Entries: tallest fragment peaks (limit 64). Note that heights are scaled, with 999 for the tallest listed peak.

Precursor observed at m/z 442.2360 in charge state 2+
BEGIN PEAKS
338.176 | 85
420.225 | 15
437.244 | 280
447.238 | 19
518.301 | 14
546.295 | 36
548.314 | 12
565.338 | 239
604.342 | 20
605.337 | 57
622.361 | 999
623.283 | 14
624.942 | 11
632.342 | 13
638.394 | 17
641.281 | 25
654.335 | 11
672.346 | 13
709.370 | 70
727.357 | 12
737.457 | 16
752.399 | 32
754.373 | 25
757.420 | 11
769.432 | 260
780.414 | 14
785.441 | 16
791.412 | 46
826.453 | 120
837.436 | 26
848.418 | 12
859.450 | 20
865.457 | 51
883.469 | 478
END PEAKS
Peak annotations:
622.36,y5
883.47,prec
437.24,y3
769.43,y6
565.34,y4
826.45,y7
338.18,y2
709.37,b7
605.34,y5-NH3
546.30,b6
752.40,y6-NH3
447.24,b5
420.23,y3-NH3
518.30,a6
548.31,y4-NH3
Peptide matches:
* GGFGKVYR (99%)
PTMs: none; Calculated mass: 882.4712 Da; Intensity explained: 88%; Precursor neutral mass: 882.457 Da

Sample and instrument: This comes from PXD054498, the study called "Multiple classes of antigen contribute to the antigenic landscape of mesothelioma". Sample: Homo sapiens. No protease was used to prepare these peptides. Note that the instrument was Bruker Daltonics timsTOF series.